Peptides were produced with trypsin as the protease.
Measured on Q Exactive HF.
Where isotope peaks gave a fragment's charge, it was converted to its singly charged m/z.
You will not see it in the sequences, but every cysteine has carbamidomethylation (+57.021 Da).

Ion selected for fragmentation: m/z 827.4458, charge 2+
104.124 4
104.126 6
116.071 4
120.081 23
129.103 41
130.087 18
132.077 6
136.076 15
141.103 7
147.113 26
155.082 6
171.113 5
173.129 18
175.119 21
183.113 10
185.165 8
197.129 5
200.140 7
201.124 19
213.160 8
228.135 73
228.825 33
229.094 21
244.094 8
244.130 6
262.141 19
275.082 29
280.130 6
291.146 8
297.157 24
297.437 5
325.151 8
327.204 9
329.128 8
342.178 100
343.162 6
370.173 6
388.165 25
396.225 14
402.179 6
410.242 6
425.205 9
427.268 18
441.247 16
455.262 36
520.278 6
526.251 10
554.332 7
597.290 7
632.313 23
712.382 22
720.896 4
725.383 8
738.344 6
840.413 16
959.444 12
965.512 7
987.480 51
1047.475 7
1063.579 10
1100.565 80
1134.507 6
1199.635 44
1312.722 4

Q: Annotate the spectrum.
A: {"120.08": "immonium F", "129.10": "y1-H2O", "130.09": "y1-NH3", "136.08": "immonium Y", "147.11": "y1", "185.17": "int(LV-CO)", "200.14": "a2", "213.16": "int(LV)", "228.14": "b2", "229.09": "int(NN)", "244.13": "y2-H2O", "262.14": "y2", "325.15": "b3-NH3", "327.20": "int(NLV)", "342.18": "b3", "425.21": "y3", "427.27": "a4", "441.25": "int(NNLV)", "455.26": "b4", "526.25": "y4", "554.33": "b5", "597.29": "y5", "725.38": "y6", "840.41": "y7", "987.48": "y8", "1100.57": "y9", "1199.64": "y10", "1312.72": "y11"}

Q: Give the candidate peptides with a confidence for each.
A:
1) LNNLVLFDKATYDK (confidence 99%)